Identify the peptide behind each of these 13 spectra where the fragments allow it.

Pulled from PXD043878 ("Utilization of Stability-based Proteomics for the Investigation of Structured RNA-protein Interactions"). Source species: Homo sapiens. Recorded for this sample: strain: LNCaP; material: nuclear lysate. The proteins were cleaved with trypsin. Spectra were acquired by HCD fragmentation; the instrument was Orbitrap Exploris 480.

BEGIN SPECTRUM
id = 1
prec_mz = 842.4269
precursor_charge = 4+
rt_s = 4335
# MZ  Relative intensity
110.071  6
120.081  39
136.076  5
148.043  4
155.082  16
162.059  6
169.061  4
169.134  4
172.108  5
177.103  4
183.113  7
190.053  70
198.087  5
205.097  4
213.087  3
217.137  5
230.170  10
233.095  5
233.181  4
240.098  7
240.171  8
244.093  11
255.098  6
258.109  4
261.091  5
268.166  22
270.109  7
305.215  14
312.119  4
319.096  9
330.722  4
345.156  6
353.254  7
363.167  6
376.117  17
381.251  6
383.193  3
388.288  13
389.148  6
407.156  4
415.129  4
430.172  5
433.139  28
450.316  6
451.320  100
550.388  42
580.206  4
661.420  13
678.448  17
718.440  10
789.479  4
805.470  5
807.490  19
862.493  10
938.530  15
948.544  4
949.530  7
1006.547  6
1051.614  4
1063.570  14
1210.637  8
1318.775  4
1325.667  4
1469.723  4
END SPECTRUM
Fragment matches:
120.081,imm. F
155.082,int(PG)
162.059,a1
177.103,int(GF-CO)
190.053,b1
205.097,int(GF)
213.087,int(DP)
233.095,int(ME-CO)
240.098,int(EQ-H2O)
244.093,int(EGG)
255.098,b2-CH4SO
258.109,int(EQ)
261.091,int(ME)
268.166,int(PGL)
270.109,int(DPG)
305.215,whole tag
312.119,b3-CH4SO
319.096,b2
376.117,b3
381.251,int(PGLI)
383.193,int(LDPG)
389.148,int(MEQ)
407.156,int(FGSD)
415.129,b4-H2O
433.139,b4
451.320,y1
550.388,y2
580.206,b5
661.420,y3-NH3
678.448,y3
718.440,int(GK[TMTpro]LD)
789.479,y4-H2O
807.490,y4
938.530,y5
1051.614,y6
1318.775,y9
ID: [Acetyl]-M[Oxidation]EGGFGSDFGGSGSGK[TMTpro]LDPGLIMEQVK[TMTpro] - 0.90
Elemental formula: C134[13C]14H234N32[15N]4O48S2
Calculated monoisotopic mass: 3365.6769 Da
Precursor error: +0.5 ppm
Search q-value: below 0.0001
Protein: Mitochondrial import inner membrane translocase subunit Tim13 (TIMM13, Q9Y5L4)
Order taken from the database: G6-D18, P19-L21

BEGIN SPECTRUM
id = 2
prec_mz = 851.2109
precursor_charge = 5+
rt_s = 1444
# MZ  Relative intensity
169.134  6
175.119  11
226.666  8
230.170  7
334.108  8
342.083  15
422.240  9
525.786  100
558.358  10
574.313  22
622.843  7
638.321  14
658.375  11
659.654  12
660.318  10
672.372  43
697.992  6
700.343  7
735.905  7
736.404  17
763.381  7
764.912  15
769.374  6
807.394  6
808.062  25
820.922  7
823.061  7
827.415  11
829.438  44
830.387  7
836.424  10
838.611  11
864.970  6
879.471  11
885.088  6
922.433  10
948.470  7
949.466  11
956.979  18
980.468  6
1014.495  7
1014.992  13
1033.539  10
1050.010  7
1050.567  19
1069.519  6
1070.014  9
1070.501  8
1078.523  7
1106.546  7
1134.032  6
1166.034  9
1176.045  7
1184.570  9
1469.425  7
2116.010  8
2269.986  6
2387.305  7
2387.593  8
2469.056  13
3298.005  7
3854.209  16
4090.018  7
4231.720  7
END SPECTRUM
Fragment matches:
175.119,y1
334.108,int(M[Oxidation]EG)
422.240,int(PPVQ)
525.786,b6(2+)
574.313,b7(2+)
622.843,b8(2+)
638.321,y10-NH3(2+)
659.654,y17(3+)
672.372,b9(2+)
697.992,y18(3+)
736.404,b10(2+)
764.912,b11(2+)
820.922,b12-NH3(2+)
829.438,b12(2+)
980.468,y17-NH3(2+)
1033.539,b6-NH3
1050.567,b6
1166.034,y21-H2O(2+)
ID: [TMTpro]-RPQYSNPPVQGEVM[Oxidation]EGADNQGAGEQGRPVRQNM[Oxidation]YR - 0.90
Elemental formula: C170[13C]7H280N56[15N]2O60S2
Calculated monoisotopic mass: 4251.0259 Da
Precursor error: -1.8 ppm
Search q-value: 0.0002
Protein: Y-box-binding protein 1 (YBX1, P67809)
Order taken from the database: R1-N6, V13-A17, N19-Y34

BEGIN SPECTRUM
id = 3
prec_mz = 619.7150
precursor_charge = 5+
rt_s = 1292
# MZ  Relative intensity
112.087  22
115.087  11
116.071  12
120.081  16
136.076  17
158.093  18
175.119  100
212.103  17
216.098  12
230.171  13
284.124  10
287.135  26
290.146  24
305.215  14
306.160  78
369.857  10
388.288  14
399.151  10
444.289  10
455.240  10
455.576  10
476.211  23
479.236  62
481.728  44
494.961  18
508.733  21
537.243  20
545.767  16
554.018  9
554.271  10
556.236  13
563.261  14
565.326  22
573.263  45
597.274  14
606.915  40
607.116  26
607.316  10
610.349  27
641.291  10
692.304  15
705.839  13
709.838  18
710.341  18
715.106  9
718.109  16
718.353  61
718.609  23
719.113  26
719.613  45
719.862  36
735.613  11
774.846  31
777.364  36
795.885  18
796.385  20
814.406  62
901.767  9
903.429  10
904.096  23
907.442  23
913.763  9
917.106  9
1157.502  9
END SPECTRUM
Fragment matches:
112.087,imm. R-NH3
120.081,imm. F
136.076,imm. Y
158.093,y1-NH3
175.119,y1
305.215,whole tag
306.160,y2
481.728,y7(2+)
494.961,b7(3+)
537.243,y8-H2O(2+)
563.261,y4
565.326,b9(3+)
606.915,prec-CH4SO(5+)
607.116,prec-CH4SO(5+) iso1
607.316,prec-CH4SO(5+) iso2
692.304,y5
ID: [TMTpro]-RQQEGFK[TMTpro]PNYM[Oxidation]ENREQEMR - 0.90
Elemental formula: C118[13C]14H210N36[15N]4O41S2
Calculated monoisotopic mass: 3093.5370 Da
Precursor error: +0.5 ppm
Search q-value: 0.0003
Protein: Paraspeckle component 1 (PSPC1, Q8WXF1)
Order taken from the database: R1-K7, P8-N9, Y10-E12, N13-R14, Q16-E17

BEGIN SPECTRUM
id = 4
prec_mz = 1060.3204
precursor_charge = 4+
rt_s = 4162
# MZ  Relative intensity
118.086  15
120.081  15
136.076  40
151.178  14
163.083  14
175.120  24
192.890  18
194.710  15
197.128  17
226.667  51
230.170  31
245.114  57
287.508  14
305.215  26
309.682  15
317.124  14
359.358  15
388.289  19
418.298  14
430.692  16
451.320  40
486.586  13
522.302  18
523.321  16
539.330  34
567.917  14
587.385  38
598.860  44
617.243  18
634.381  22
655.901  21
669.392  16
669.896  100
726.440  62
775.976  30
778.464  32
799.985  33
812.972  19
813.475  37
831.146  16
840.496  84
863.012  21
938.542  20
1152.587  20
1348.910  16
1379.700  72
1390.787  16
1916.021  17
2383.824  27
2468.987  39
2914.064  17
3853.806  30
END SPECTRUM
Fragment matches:
120.081,imm. F
136.076,imm. Y
175.120,y1
305.215,whole tag
522.302,y5-NH3
539.330,y5
587.385,int(PGK[TMTpro])
598.860,b6(2+)
634.381,b7(2+)
669.896,b8(2+)
726.440,b9(2+)
775.976,b10(2+)
840.496,b11(2+)
1379.700,y12
ID: [TMTpro]-SLK[TMTpro]SGDAAIVEM[Oxidation]VPGK[TMTpro]PM[Oxidation]CVESFSQYPPLGR - 0.90
Elemental formula: C169[13C]21H308N40[15N]6O55S3
Calculated monoisotopic mass: 4237.2407 Da
Precursor error: +2.8 ppm
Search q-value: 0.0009
Protein: Elongation factor 1-alpha 2 (EEF1A2, Q05639)
Order taken from the database: S1-D6, M12-C19, V20-Y26, P27-G30

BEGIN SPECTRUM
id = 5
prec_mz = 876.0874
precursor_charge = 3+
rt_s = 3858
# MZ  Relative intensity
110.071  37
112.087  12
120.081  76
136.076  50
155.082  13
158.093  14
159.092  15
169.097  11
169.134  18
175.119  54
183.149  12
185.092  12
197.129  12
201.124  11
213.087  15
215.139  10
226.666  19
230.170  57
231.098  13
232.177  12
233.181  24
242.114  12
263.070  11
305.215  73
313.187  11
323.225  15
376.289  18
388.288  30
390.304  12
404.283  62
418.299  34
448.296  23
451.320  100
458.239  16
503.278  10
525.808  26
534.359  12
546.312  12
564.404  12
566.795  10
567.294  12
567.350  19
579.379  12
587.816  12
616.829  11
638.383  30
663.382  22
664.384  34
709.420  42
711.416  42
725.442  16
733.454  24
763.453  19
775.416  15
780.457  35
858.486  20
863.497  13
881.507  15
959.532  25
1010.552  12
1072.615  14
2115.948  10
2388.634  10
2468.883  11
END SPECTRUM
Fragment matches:
112.087,imm. R-NH3
120.081,imm. F
136.076,imm. Y
158.093,y1-NH3
175.119,y1
242.114,int(GSP)
305.215,whole tag
376.289,a1
404.283,b1
567.350,b2
638.383,b3
709.420,b4
711.416,y7-CH4SO
775.416,y7
780.457,b5
858.486,y8-CH4SO
863.497,b6-H2O
881.507,b6
959.532,y9-CH4SO
1010.552,b7
1072.615,y10-CH4SO
ID: [TMTpro]-VYAAATEDM[Oxidation]DCLTFGSPVLM[Oxidation]R - 0.90
Elemental formula: C107[13C]7H181N25[15N]2O37S3
Calculated monoisotopic mass: 2625.2449 Da
Precursor error: -1.7 ppm
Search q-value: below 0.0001
Protein: Flap endonuclease 1 (FEN1, P39748)
Order taken from the database: D8-F14, G15-M20

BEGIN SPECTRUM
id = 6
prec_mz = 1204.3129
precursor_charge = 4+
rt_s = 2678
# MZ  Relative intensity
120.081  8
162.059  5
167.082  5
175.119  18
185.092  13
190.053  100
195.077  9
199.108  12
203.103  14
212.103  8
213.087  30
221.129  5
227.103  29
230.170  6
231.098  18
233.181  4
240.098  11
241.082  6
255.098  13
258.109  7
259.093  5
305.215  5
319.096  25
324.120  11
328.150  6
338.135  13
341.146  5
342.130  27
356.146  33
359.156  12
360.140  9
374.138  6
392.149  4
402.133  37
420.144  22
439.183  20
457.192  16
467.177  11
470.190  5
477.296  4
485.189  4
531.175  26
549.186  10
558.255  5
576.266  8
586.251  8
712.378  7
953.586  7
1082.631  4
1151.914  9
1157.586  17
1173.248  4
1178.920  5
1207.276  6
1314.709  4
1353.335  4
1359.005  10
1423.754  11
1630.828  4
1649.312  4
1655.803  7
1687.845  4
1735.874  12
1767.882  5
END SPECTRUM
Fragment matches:
120.081,imm. F
162.059,a1
175.119,y1
190.053,b1
255.098,b2-CH4SO
305.215,whole tag
319.096,b2
341.146,int(TEQ-H2O)
342.130,int(ETE-H2O)
356.146,b3-CH4SO
359.156,int(TEQ)
360.140,int(ETE)
392.149,a3
402.133,b3-H2O
420.144,b3
457.192,int(PEET)
477.296,y5(2+)
485.189,b4-CH4SO
531.175,b4-H2O
549.186,b4
953.586,y5
1082.631,y6
1178.920,y25(3+)
1423.754,y9-CH4SO
1735.874,y25-CH4SO(2+)
1767.882,y25(2+)
ID: [Acetyl]-M[Oxidation]ETEQPEETFPNTETNGEFGK[TMTpro]RPAEDM[Oxidation]EEEQAFK[TMTpro]R - 0.60

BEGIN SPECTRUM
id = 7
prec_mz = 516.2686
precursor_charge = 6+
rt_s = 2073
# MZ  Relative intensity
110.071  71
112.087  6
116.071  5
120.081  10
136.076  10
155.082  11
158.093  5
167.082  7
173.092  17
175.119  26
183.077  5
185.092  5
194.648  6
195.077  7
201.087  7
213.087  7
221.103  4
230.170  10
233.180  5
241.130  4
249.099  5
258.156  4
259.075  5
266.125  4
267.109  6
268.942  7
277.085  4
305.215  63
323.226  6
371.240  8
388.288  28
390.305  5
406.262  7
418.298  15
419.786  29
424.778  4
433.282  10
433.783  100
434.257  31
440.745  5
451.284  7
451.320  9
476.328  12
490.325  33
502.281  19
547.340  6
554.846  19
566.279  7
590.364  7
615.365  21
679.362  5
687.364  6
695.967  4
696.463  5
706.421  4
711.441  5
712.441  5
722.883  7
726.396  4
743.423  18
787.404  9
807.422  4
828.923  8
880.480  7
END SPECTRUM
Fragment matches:
110.071,imm. H
112.087,imm. R-NH3
158.093,y1-NH3
175.119,y1
305.215,whole tag
406.262,a1
424.778,b2-H2O(2+)
433.783,b2(2+)
434.257,b1
490.325,b3(2+)
502.281,y4-CH4SO
554.846,b4(2+)
566.279,y4
590.364,b5(2+)
615.365,y5-CH4SO
679.362,y5
743.423,y6-CH4SO
807.422,y6
880.480,y7-CH4SO
ID: [TMTpro]-EK[TMTpro]LEAEM[Oxidation]EAARHEHQLM[Oxidation]LMR - 0.55; alternatively [TMTpro]-EK[TMTpro]LEAEM[Oxidation]EAARHEHQLMLM[Oxidation]R - 0.35
Localization is not certain.
Protein: Paraspeckle component 1 (PSPC1, Q8WXF1)

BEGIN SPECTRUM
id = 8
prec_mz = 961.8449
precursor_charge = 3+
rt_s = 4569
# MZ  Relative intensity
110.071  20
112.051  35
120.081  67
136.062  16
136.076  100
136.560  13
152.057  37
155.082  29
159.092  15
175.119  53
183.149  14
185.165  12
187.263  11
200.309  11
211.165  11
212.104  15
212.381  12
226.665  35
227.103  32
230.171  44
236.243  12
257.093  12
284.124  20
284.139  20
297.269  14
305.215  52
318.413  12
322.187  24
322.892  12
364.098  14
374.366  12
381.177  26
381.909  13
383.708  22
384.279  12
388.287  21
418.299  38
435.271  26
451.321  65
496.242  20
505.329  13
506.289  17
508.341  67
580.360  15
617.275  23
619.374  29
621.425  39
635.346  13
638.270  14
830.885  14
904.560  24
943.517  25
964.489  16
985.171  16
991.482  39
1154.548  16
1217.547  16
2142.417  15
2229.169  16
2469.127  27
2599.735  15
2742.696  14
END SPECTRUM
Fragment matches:
120.081,imm. F
159.092,imm. W
284.124,int(EPG)
305.215,whole tag
381.177,int(EPGP)
451.321,y1
506.289,b2
508.341,y2
619.374,b3
621.425,y3
904.560,y5
ID: [TMTpro]-SNLM[Oxidation]M[Oxidation]SLFEPGPEPLPWLGK[TMTpro] - 0.90
Elemental formula: C120[13C]14H209N25[15N]4O36S2
Calculated monoisotopic mass: 2882.5208 Da
Precursor error: -2.7 ppm
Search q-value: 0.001
Protein: Integrator complex subunit 14 (INTS14, Q96SY0)
Order taken from the database: S1-N2, M4-L15, P16-W17

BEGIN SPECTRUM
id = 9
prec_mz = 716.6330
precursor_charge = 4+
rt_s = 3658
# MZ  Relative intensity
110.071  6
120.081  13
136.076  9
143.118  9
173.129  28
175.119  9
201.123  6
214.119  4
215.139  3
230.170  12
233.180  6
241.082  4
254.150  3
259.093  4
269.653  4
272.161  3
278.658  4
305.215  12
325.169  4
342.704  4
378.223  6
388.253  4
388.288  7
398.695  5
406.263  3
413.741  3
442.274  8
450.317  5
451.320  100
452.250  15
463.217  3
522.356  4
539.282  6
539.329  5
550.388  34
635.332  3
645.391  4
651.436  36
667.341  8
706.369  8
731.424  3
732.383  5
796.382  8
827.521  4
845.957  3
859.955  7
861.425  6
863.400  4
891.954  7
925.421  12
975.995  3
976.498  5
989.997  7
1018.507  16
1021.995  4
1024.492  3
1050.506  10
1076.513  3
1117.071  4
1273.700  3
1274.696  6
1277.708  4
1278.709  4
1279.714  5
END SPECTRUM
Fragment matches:
120.081,imm. F
173.129,int(TV-CO)
201.123,int(TV)
214.119,int(VN)
215.139,int(IT)
241.082,int(EE-H2O)
254.150,int(GIT-H2O)
259.093,int(EE)
272.161,int(GIT)
305.215,whole tag
451.320,y1
452.250,b1
539.282,b2
550.388,y2
651.436,y3
667.341,b3
731.424,y10-H2O(2+)
732.383,b4-CH4SO
796.382,b4
861.425,b5-CH4SO
891.954,b12(2+)
925.421,b5
1021.995,b14(2+)
1024.492,b6
1050.506,b15(2+)
ID: [TMTpro]-M[Oxidation]SQEEVNVFRLEMEGITVK[TMTpro] - 0.99
Elemental formula: C112[13C]14H209N27[15N]4O39S2
Calculated monoisotopic mass: 2862.5116 Da
Precursor error: -3.1 ppm
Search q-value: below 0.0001
Protein: Probable ATP-dependent RNA helicase DDX46 (DDX46, Q7L014)
Order taken from the database: N7-E12, M13-E14

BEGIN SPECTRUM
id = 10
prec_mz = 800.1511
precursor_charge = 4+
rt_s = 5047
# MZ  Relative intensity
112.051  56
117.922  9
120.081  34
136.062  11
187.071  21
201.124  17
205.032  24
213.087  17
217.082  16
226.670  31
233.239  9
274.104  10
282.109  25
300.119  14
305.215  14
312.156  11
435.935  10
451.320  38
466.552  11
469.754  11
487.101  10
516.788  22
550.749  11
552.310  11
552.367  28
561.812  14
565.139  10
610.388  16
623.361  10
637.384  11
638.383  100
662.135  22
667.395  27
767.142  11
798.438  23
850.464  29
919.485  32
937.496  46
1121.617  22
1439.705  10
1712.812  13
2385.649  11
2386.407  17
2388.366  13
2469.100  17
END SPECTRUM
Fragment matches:
274.104,int(TDG)
282.109,int(PDS-H2O)
300.119,int(PDS)
305.215,whole tag
451.320,y1
552.367,y2
610.388,a3
638.383,b3
667.395,y3
798.438,y4
850.464,b5
919.485,b6-H2O
937.496,b6
1121.617,b8
ID: [TMTpro]-YGLPDSLAILSEM[Oxidation]GEVTDGMMDTK[TMTpro] - 0.45; alternatively [TMTpro]-YGLPDSLAILSEMGEVTDGM[Oxidation]MDTK[TMTpro] - 0.45
Localization is not certain.
Protein: PAT complex subunit CCDC47 (CCDC47, Q96A33)

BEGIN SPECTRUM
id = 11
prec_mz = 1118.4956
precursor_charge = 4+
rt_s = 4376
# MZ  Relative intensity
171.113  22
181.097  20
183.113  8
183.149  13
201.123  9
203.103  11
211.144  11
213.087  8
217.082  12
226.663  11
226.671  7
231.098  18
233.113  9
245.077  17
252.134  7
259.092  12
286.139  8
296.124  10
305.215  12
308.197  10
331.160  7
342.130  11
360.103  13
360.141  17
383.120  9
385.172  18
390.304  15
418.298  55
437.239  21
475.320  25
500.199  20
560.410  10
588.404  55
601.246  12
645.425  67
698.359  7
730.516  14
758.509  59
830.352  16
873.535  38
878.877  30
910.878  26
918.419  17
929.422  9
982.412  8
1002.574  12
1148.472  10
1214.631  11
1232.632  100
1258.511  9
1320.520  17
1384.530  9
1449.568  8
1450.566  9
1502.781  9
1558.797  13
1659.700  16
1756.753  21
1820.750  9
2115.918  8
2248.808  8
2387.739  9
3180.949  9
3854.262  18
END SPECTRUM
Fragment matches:
171.113,int(GL)
183.113,int(VT-H2O)
183.149,int(PL-CO)
201.123,int(VT)
203.103,int(TE-CO)
211.144,int(PL)
213.087,int(DP)
217.082,int(DT)
231.098,int(TE)
233.113,y2
245.077,int(DE)
259.092,int(EE)
286.139,int(GID)
305.215,whole tag
308.197,int(PPL)
331.160,int(TSAA)
342.130,int(TEE-H2O)
360.103,int(DED)
360.141,int(TEE)
385.172,int(DPTA)
390.304,a1
418.298,b1
437.239,int(PPLE)
475.320,b2
500.199,int(PTADD)
560.410,a3
588.404,b3
601.246,int(PTADDT)
645.425,b4
730.516,a5
758.509,b5
873.535,b6
878.877,y16-CH4SO(2+)
910.878,y16(2+)
918.419,y8-CH4SO
982.412,y8
1002.574,b7
1148.472,y10-CH4SO
1214.631,b9-H2O
1232.632,b9
1320.520,y12-CH4SO
1449.568,y13-CH4SO
1450.566,y13-CH4SO iso1
1659.700,y15-CH4SO
1756.753,y16-CH4SO
1820.750,y16
ID: [TMTpro]-LGLGIDEDDPTADDTSAAVTEEMPPLEGDDDTSRM[Oxidation]EEVD - 0.90
Elemental formula: C176[13C]7H289N43[15N]2O80S2
Calculated monoisotopic mass: 4469.9546 Da
Precursor error: -0.3 ppm
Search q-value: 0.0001
Protein: Heat shock protein HSP 90-alpha (HSP90AA1, P07900)
Order taken from the database: P10-M23, P24-D31, T32-E37, V38-D39

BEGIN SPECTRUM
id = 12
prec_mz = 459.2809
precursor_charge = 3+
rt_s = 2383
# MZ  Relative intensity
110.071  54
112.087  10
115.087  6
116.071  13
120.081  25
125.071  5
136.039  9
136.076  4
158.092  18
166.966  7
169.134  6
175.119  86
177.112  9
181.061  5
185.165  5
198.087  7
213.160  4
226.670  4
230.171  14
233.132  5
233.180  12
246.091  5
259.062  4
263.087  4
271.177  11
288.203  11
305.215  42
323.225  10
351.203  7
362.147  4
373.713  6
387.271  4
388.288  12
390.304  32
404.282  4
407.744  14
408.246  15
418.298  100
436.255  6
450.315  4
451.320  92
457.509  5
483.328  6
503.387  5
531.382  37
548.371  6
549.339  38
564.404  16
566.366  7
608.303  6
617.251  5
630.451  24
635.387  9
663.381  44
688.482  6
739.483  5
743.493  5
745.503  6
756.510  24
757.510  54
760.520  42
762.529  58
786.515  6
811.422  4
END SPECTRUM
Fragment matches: none
ID: none found

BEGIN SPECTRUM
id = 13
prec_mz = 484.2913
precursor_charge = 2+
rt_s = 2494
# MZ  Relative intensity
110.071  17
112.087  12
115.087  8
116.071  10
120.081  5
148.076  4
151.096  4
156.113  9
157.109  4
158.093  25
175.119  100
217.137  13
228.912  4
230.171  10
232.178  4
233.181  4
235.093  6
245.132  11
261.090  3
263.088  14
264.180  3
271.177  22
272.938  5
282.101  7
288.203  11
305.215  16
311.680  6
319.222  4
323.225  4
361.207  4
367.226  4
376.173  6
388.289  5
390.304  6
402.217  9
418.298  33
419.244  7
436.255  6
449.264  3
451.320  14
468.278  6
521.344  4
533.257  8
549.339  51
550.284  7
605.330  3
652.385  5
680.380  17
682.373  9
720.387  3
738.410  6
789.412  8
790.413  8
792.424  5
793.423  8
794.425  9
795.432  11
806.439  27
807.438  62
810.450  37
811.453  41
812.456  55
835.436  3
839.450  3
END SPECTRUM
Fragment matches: none
ID: not identified